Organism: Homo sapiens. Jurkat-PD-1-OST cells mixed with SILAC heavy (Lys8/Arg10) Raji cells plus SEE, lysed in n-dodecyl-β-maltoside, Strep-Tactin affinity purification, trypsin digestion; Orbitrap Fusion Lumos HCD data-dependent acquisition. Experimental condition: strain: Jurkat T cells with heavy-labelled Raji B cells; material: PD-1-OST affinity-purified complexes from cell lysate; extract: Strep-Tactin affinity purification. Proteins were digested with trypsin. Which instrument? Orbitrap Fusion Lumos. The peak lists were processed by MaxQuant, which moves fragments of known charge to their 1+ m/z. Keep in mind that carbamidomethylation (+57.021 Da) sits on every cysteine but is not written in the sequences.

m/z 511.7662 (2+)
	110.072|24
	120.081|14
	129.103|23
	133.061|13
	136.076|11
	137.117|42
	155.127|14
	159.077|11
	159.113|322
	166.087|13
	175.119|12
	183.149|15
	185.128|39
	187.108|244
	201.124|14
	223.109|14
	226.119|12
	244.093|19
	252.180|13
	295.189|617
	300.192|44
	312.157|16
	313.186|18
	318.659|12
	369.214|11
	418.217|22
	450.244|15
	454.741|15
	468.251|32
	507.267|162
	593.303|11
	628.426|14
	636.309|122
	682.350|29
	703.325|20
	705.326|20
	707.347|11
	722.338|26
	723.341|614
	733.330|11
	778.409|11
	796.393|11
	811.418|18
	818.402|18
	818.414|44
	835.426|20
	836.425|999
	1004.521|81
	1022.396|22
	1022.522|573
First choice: VSLSEGQFR (75%)
Observed mass: 1021.518 Da
Matched peaks: Imm-F at 120.08, a2 at 159.11, y1 at 175.12, b2 at 187.11, internal SL at 201.12, b3 at 300.19, y5^2 at 318.66, b4-H2O at 369.21, y3 at 450.24, y4 at 507.27, y5 at 636.31, y6-H2O at 705.33, y6 at 723.34, y7-H2O at 818.41, y7 at 836.43, precursor at 1022.52